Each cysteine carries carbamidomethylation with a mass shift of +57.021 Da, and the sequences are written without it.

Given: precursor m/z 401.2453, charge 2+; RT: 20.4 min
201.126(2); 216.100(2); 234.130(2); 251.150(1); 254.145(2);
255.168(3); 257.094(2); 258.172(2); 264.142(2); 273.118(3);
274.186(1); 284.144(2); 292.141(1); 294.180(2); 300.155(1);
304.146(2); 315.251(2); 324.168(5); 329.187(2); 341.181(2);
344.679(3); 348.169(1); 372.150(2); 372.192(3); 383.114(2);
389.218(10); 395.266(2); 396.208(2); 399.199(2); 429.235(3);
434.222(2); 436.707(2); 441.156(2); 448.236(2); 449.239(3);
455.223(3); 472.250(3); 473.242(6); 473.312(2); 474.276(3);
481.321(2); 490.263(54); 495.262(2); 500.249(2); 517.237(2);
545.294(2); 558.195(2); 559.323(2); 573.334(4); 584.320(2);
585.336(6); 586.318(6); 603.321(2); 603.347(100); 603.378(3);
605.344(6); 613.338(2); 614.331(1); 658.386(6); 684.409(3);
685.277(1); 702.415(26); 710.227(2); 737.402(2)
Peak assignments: 389.218 -> y3; 490.263 -> y4; 603.347 -> y5; 702.415 -> y6; 273.118 -> y2-NH3; 372.192 -> y3-NH3; 472.250 -> y4-H2O; 473.242 -> y4-NH3; 585.336 -> y5-H2O; 586.318 -> y5-NH3; 684.409 -> y6-H2O; 395.266 -> b4-H2O; 429.235 -> int ITVD
Hits:
#1 VVITVDR - 0.99
Modifications: none
Calculated monoisotopic mass: 800.4756 Da
Share of listed intensity explained: 67%
Cleavages seen: 4 of 6
From protein: Beta-ketoacyl-[acyl-carrier-protein] synthase III (fabH, Q57DX4)
Species: Brucella abortus
Observed mass: 800.476 Da
Stretches of unproven order: V5-R7

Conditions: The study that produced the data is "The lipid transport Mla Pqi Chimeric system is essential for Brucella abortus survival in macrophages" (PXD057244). Sample origin: Brucella abortus. Experimental condition: material: cell lysate; extract: Strep-tag affinity pull-down of MpcA (MagStrep XT beads). The digestion used trypsin. The instrument was timsTOF Pro.